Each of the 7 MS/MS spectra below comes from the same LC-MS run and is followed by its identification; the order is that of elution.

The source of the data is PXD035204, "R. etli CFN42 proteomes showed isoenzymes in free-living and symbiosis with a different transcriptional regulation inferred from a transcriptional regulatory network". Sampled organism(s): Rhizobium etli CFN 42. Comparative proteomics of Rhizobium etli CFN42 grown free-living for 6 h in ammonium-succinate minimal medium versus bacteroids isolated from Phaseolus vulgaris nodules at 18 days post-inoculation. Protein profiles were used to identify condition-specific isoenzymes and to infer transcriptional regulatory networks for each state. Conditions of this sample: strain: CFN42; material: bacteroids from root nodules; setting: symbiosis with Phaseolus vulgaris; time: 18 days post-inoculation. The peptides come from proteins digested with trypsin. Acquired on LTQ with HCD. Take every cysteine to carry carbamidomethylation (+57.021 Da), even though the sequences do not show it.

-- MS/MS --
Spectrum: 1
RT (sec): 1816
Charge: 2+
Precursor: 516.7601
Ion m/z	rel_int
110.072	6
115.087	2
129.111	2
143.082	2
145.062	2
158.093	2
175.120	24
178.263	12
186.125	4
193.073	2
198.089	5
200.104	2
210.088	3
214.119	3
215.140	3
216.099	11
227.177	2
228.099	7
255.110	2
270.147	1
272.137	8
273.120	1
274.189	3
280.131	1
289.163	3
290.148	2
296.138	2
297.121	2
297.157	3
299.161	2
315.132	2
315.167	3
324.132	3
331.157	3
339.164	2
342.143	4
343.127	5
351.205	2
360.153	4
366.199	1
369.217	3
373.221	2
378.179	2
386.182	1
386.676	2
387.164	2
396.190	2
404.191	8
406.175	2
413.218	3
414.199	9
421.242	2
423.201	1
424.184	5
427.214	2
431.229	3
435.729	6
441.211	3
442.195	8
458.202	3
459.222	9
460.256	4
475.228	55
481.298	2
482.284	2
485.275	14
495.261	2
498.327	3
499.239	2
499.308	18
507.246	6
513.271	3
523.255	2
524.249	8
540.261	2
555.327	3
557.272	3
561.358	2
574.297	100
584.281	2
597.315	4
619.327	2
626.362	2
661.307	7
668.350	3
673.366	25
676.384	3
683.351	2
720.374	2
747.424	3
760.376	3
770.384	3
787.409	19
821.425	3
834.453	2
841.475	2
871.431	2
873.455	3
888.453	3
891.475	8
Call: GSTNVVANDR - 99%
Protein match: Glutamate synthase small subunit protein (gltD, Q2K4B5)
Measured neutral mass: 1031.506 Da
Marked peaks:
ion	m/z
y1	175.12
y2	290.15
y3	404.19
y4	475.23
y5	574.30
y6	673.37
y7	787.41
y8	888.45
b2	145.06
b4	360.15
b5	459.22
y1-NH3	158.09
y2-H2O	272.14
y2-NH3	273.12
y3-H2O	386.18
y3-NH3	387.16
y4-NH3	458.20
y5-NH3	557.27
y7-NH3	770.38
y8-NH3	871.43
y8-H2O 2+	435.73
b3-H2O	228.10
b4-H2O	342.14
b4-NH3	343.13
b5-H2O	441.21
b5-NH3	442.20
a5	431.23
int. NV-CO	186.13
int. TN-H2O	198.09
int. NV	214.12
int. TN	216.10
int. TNV-H2O	297.16
int. TNV	315.17

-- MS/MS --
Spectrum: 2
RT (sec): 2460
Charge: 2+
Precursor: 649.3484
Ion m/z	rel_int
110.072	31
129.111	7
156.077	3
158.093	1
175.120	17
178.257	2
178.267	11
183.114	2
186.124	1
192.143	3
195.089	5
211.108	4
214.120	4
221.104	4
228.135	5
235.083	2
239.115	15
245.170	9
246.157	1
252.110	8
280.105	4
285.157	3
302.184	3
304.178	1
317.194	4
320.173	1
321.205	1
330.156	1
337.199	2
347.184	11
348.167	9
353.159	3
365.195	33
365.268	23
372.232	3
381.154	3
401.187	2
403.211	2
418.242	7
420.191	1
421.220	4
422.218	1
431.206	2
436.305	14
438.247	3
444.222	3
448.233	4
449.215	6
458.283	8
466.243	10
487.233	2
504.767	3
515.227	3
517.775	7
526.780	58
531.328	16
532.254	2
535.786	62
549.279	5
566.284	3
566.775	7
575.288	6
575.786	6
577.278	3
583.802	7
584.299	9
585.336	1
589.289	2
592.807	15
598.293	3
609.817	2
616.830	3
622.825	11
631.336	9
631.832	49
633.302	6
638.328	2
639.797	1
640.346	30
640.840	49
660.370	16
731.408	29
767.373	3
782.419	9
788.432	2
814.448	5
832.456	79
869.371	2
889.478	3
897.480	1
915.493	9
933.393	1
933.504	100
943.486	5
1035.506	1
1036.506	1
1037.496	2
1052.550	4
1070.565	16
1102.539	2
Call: LNHTTAELTAAR - 99%
Protein match: Transcriptional regulator protein (RHE_PE00034, Q2K028)
Measured neutral mass: 1296.682 Da
Marked peaks:
ion	m/z
y1	175.12
y2	246.16
y3	317.19
y4	418.24
y5	531.33
y6	660.37
y7	731.41
y8	832.46
y9	933.50
y10	1070.57
y10 2+	535.79
y11 2+	592.81
b2	228.14
b3	365.20
b4	466.24
b6	638.33
b7	767.37
b10	1052.55
y1-NH3	158.09
y8-H2O	814.45
y9-H2O	915.49
y11-H2O 2+	583.80
y11-NH3 2+	584.30
b2-NH3	211.11
b3-H2O	347.18
b3-NH3	348.17
b4-H2O	448.23
b4-NH3	449.22
b5-H2O	549.28
b10-NH3	1035.51
b10-H2O 2+	517.78
a3	337.20
a4	438.25
prec-H2O 2+	640.35
prec-NH3 2+	640.84
int. HT-H2O	221.10
int. HT	239.12
int. NH	252.11
int. NHT	353.16
imm(H)	110.07
b10-NH3 13C	1036.51

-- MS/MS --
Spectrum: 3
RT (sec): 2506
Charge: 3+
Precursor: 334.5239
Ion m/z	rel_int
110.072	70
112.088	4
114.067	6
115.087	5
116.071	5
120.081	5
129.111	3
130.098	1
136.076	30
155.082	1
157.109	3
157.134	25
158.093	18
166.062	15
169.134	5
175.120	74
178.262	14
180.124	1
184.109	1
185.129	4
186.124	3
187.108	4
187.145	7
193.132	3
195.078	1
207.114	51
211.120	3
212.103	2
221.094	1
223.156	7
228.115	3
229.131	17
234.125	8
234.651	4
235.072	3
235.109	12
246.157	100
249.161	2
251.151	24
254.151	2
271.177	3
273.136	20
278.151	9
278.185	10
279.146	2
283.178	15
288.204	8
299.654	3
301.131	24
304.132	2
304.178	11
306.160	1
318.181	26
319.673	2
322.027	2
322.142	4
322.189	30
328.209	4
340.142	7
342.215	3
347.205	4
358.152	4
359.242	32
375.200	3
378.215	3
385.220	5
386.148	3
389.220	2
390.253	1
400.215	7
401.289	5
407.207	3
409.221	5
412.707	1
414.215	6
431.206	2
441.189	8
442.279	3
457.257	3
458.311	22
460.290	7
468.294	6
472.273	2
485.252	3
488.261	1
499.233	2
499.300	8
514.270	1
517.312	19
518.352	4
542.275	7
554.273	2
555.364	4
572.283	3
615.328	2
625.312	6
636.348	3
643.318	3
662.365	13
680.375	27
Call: AIHYGTIAR - 99%
Protein match: Octaprenyl diphosphate synthase (ispB, Q2KBV0)
Measured neutral mass: 1000.550 Da
Marked peaks:
ion	m/z
y1	175.12
y2	246.16
y3	359.24
y3 2+	180.12
y4	460.29
y5	517.31
y6	680.38
y7 2+	409.22
b2	185.13
b3	322.19
b4	485.25
b5	542.28
b6	643.32
y1-H2O	157.11
y1-NH3	158.09
y2-NH3	229.13
y3-NH3	342.22
y4-H2O	442.28
y5-H2O	499.30
y6-H2O	662.37
y7-H2O 2+	400.22
b3-H2O	304.18
b4-H2O 2+	234.13
b6-H2O	625.31
a2	157.13
a4	457.26
a6	615.33
int. YG	221.09
int. IH-CO	223.16
int. IH	251.15
int. HY-CO	273.14
int. HY	301.13
int. YGT-H2O	304.13
int. YGT	322.14
int. HYG	358.15
int. IHY	414.22
imm(H)	110.07
imm(R-NH3)	112.09
imm(Y)	136.08

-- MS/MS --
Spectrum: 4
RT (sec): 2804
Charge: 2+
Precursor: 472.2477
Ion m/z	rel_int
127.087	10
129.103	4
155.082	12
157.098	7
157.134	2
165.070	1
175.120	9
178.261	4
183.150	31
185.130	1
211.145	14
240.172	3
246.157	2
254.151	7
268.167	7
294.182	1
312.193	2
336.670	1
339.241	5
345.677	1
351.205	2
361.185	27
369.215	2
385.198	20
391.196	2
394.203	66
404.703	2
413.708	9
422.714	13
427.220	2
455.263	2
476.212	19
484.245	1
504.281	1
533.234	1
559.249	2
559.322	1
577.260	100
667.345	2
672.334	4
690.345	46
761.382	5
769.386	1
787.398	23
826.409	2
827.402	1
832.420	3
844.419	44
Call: VGPLTDGER - 99%
Protein match: ATP-binding protein (RHE_CH01181, Q2KB00)
Measured neutral mass: 942.481 Da
Marked peaks:
ion	m/z
y1	175.12
y3	361.19
y4	476.21
y5	577.26
y6	690.35
y6 2+	345.68
y7	787.40
y7 2+	394.20
y8	844.42
y8 2+	422.71
b2	157.10
b3	254.15
y5-H2O	559.25
y6-H2O	672.33
y6-H2O 2+	336.67
y7-H2O 2+	385.20
y8-H2O	826.41
y8-H2O 2+	413.71
a2	129.10
int. GP-CO	127.09
int. GP	155.08
int. PL-CO	183.15
int. PL	211.15
int. GPL	268.17
int. PLT-H2O	294.18
int. PLT	312.19
int. GPLT	369.22
int. PLTD	427.22
int. PLTDG	484.25

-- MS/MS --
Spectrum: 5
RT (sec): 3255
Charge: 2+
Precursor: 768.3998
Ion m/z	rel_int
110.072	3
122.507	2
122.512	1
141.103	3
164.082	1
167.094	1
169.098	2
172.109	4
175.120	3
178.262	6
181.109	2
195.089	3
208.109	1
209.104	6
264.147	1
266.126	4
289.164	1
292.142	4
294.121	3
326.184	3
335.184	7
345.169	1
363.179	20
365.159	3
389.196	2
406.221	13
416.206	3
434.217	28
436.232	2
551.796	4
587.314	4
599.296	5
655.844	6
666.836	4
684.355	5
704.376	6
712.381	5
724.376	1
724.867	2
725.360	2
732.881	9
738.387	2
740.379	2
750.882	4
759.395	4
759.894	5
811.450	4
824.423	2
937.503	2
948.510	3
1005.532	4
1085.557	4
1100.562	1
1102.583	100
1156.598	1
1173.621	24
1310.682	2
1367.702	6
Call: APGHAPGHVIYFNR - 99%
Protein match: Hydrolase protein (RHE_CH03013, Q2K5V6)
Measured neutral mass: 1534.785 Da
Marked peaks:
ion	m/z
y1	175.12
y2	289.16
y3	436.23
y4	599.30
y5	712.38
y6	811.45
y7	948.51
y8	1005.53
y9	1102.58
y9 2+	551.80
y10	1173.62
y10 2+	587.31
y11	1310.68
y11 2+	655.84
y12	1367.70
y12 2+	684.36
y13 2+	732.88
b2	169.10
b4	363.18
b5	434.22
b9	824.42
b10	937.50
b11	1100.56
y9-NH3	1085.56
y10-NH3	1156.60
b3-H2O	208.11
b4-H2O	345.17
b5-H2O	416.21
a2	141.10
a4	335.18
a5	406.22
prec-H2O 2+	759.40
prec-NH3 2+	759.89
int. GH-CO	167.09
int. HA-CO	181.11
int. GH	195.09
int. HA	209.10
int. GHA	266.13
int. PGH	292.14
imm(H)	110.07

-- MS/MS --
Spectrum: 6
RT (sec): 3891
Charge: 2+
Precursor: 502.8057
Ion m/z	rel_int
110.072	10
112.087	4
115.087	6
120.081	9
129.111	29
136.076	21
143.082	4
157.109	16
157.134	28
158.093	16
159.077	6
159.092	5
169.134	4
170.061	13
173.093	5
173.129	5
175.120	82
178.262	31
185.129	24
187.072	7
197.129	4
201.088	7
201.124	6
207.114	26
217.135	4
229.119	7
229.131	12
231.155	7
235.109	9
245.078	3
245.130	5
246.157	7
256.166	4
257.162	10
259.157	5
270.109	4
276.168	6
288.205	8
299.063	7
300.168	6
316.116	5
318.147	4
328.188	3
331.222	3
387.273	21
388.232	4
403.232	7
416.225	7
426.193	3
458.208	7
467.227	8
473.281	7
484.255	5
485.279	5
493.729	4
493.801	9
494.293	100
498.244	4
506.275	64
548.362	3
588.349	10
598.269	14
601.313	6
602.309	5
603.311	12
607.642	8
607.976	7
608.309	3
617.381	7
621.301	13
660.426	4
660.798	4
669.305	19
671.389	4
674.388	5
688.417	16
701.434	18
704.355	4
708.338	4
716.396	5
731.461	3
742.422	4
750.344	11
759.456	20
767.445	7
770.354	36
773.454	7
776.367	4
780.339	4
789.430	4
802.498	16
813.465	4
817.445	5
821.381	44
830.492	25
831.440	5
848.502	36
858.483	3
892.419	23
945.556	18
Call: RFLSIAAAR - 99%
Protein match: UDP-N-acetylmuramoyl-L-alanyl-D-glutamate--2,6-diaminopimelate ligase (murE, Q2K6B6)
Measured neutral mass: 1003.597 Da
Marked peaks:
ion	m/z
y1	175.12
y2	246.16
y4	388.23
y6	588.35
y7	701.43
y8	848.50
b5	617.38
b6	688.42
b7	759.46
b8	830.49
y1-H2O	157.11
y1-NH3	158.09
y2-NH3	229.13
y3-NH3	300.17
b6-NH3	671.39
b7-NH3	742.42
b8-NH3	813.47
a6	660.43
a7	731.46
a8	802.50
prec-H2O 2+	493.80
prec-NH3 2+	494.29
int. IAA	256.17
imm(R-NH3)	112.09
imm(F)	120.08
Probably mixed in: AYTAMYER/2 at m/z 502.73, with b2 235.11, y3 467.23, y4 598.27, y5 669.31, y6 770.35

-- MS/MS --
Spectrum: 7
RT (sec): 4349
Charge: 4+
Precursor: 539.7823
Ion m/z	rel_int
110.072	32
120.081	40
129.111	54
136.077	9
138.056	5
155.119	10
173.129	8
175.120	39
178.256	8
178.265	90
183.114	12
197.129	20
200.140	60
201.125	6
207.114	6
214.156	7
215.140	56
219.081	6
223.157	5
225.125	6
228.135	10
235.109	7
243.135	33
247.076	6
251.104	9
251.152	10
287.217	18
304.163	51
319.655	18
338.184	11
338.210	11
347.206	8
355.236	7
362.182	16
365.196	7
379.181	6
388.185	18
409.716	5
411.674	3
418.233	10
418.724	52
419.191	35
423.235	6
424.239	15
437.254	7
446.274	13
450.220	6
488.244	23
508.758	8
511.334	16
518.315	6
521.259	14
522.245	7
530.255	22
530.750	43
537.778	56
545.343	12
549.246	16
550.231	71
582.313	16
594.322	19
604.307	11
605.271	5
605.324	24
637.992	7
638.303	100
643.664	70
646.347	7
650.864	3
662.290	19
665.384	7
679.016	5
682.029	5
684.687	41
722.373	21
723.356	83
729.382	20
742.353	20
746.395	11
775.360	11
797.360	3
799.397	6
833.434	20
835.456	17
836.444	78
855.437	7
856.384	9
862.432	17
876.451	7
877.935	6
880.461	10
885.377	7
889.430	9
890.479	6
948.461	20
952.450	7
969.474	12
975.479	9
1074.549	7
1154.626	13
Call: NLDNRENLIVSLHPHNDR - 99%
Protein match: 2-isopropylmalate synthase (leuA2, Q2K5Q2)
Measured neutral mass: 2155.100 Da
Marked peaks:
ion	m/z
y1	175.12
y5	638.30
y5 2+	319.66
y6	775.36
y6 2+	388.19
y8	975.48
y8 2+	488.24
y9	1074.55
y9 2+	537.78
y10 2+	594.32
y11 2+	650.86
y15 3+	605.32
y16 3+	643.66
b2	228.14
b6	742.35
b8	969.47
y6-H2O 2+	379.18
b8-NH3	952.45
b10-H2O 2+	582.31
a2	200.14
int. SLH	338.18
int. VSLH	437.25
imm(H)	110.07